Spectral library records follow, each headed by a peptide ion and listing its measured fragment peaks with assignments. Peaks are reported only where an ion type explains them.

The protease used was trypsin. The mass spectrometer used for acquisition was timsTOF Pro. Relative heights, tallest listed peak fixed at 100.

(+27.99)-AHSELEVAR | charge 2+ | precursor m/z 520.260
209.101,4 <a(2)>|229.131,7 <y(2)-NH3>|237.099,5 <b(2)>|296.137,16 <a(3)>|306.119,11 <b(3)-H2O>|324.132,29 <b(3)>
330.168,9 <SEL internal>|345.220,12 <y(3)>|435.162,21 <b(4)-H2O>|453.170,18 <b(4)>|470.743,18 <y(8)^2>|474.269,24 <y(4)>
511.259,63 <prec-H2O^2>|566.263,5 <b(5)>|587.350,57 <y(5)>|698.371,19 <y(6)-H2O>|716.395,49 <y(6)>|776.359,4 <b(7)-H2O>
785.420,16 <y(7)-H2O>|794.357,4 <b(7)>|803.426,100 <y(7)>|922.468,31 <y(8)-H2O>|1039.512,40 <prec>
How sure: very likely, 90%